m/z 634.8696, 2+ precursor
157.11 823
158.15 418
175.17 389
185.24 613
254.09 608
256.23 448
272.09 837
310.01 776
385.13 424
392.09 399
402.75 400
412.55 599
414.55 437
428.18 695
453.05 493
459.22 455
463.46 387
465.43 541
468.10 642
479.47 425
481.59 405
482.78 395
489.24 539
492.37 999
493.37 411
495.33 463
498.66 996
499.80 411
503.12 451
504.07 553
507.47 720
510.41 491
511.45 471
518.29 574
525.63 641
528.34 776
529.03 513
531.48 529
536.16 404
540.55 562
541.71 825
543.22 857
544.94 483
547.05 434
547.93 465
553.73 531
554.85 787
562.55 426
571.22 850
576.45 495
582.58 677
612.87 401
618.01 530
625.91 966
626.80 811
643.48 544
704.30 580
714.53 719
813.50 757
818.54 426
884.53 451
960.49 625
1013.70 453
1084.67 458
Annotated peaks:
m/z 175.17: y(1)
m/z 272.09: y(2)
m/z 528.34: y(4)
m/z 643.48: y(5)
m/z 714.53: y(6)
m/z 813.50: y(7)
m/z 884.53: y(8)
m/z 1013.70: y(9)
m/z 507.47: y(9) 2+
m/z 1084.67: y(10)
m/z 185.24: b(2)
m/z 256.23: b(3)
m/z 385.13: b(4)
m/z 157.11: a(2) or y(1)-H2O
m/z 625.91: p-H2O 2+
Top hit: AIAEAVADKKPR (confidence 99%)
Modified residues: none; Mass error: -0.1 ppm; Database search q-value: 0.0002

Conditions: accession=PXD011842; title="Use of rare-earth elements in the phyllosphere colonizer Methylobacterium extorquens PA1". Source organism: Methylorubrum extorquens PA1. The sample: strain: PA1; material: bacterial cells. The proteins were cleaved with trypsin. Fragmentation was carried out by HCD, with Orbitrap Fusion as the instrument. Fragment masses are of low resolution, good to about 0.5 m/z.